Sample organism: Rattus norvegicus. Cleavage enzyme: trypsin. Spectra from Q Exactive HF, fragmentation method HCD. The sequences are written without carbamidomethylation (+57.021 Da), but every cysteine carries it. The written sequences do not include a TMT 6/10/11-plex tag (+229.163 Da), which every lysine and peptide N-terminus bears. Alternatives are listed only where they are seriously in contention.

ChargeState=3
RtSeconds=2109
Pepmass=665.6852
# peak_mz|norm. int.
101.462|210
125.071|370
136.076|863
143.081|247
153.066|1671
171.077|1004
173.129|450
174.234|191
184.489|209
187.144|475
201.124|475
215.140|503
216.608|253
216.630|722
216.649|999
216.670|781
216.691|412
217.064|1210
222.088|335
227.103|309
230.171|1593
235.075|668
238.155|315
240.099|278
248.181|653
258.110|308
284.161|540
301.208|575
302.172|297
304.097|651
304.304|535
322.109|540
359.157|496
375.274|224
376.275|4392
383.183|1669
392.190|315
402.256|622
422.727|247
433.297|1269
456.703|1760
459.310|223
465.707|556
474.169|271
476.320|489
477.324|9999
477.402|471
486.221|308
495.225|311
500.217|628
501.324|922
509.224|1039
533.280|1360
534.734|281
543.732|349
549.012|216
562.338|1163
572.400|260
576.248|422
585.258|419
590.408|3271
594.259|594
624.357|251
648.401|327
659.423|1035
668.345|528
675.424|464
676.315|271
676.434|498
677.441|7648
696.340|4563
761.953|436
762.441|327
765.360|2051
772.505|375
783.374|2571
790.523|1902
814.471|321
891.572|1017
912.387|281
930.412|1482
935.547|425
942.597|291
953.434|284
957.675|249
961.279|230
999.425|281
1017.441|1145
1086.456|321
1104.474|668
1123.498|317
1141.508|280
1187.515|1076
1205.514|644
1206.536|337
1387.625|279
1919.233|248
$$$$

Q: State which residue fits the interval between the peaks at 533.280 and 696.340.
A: gap=163.060; residue=tyrosine (Y); residue mass=163.063

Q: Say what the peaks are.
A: [(376.28, "y1 +K"), (477.32, "y2 +T"), (590.41, "y3 +L"), (677.44, "y4 +S"), (790.52, "y5 +L"), (891.57, "y6 +T"), (533.28, "b3 +DST"), (696.34, "b4 +Y"), (783.37, "b5 +S"), (930.41, "b6 +M(ox)"), (1017.44, "b7 +S"), (1104.47, "b8 +S"), (1205.51, "b9 +T"), (459.31, "y2-H2O"), (572.40, "y3-H2O"), (765.36, "b5-H2O"), (999.43, "b7-H2O"), (1086.46, "b8-H2O"), (1187.52, "b9-H2O"), (1387.63, "b11-H2O"), (668.35, "a4"), (173.13, "int(LS-CO)"), (187.14, "int(TL-CO)"), (201.12, "int(LS)"), (215.14, "int(TL)"), (217.06, "int(SM(ox)-H2O)"), (235.08, "int(SM(ox))"), (284.16, "int(STL-H2O)"), (302.17, "int(STL)"), (304.10, "int(SM(ox)S-H2O)"), (322.11, "int(SM(ox)S)"), (136.08, "Y immonium"), (230.17, "cleaved tag")]

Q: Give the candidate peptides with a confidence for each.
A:
- DSTYSM(ox)SSTLSLTK 0.99

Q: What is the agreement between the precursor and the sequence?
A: A theoretical m/z of 665.6834 puts the error at +2.7 ppm.